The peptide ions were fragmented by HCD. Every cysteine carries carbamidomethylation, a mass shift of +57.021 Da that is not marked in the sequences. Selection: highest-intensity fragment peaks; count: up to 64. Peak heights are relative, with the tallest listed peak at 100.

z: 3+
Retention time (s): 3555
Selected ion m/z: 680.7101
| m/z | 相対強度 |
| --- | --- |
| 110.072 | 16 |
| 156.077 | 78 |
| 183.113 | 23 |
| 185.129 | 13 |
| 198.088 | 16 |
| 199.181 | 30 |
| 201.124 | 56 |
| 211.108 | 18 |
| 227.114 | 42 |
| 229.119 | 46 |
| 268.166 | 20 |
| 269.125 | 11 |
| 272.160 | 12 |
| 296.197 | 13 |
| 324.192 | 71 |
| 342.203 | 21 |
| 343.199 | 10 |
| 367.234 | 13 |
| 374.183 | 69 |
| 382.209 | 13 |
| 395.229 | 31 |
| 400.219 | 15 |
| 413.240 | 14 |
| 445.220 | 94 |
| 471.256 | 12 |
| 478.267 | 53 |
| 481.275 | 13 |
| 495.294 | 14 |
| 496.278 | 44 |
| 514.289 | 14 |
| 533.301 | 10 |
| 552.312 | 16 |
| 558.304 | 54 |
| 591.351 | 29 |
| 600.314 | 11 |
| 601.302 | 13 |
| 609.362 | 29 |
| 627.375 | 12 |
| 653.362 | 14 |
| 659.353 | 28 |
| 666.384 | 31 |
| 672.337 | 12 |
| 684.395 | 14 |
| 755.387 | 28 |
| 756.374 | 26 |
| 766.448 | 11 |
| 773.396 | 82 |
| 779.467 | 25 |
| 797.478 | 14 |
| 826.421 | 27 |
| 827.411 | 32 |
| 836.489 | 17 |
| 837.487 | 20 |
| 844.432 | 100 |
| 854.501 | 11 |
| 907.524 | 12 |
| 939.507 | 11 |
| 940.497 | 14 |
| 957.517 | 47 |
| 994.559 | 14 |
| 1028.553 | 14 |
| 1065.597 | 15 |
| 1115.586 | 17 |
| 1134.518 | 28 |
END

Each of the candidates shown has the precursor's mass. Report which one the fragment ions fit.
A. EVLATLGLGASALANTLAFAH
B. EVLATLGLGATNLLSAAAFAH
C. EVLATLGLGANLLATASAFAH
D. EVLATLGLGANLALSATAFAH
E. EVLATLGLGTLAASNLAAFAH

EVLATLGLGASALANTLAFAH, listed as A. The b and y ion matches total 19 for A, 14 for B, 14 for C, 14 for D and 12 for E.

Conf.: confident
Ions assigned: 156.077 y1, 227.114 y2, 374.183 y3, 445.220 y4, 558.304 y5, 659.353 y6, 773.396 y7, 844.432 y8, 957.517 y9, 1028.553 y10, 1115.586 y11, 229.119 b2, 342.203 b3, 413.240 b4, 514.289 b5, 627.375 b6, 684.395 b7, 797.478 b8, 854.501 b9, 755.387 y7-H2O, 756.374 y7-NH3, 826.421 y8-H2O, 827.411 y8-NH3, 939.507 y9-H2O, 940.497 y9-NH3, 211.108 b2-H2O, 324.192 b3-H2O, 395.229 b4-H2O, 496.278 b5-H2O, 609.362 b6-H2O, 666.384 b7-H2O, 779.467 b8-H2O, 836.489 b9-H2O, 907.524 b10-H2O, 994.559 b11-H2O, 1065.597 b12-H2O, 201.124 a2, 185.129 int(LA), 272.160 int(TLG), 343.199 int(ATLG), 400.219 int(LANT), 110.072 H immonium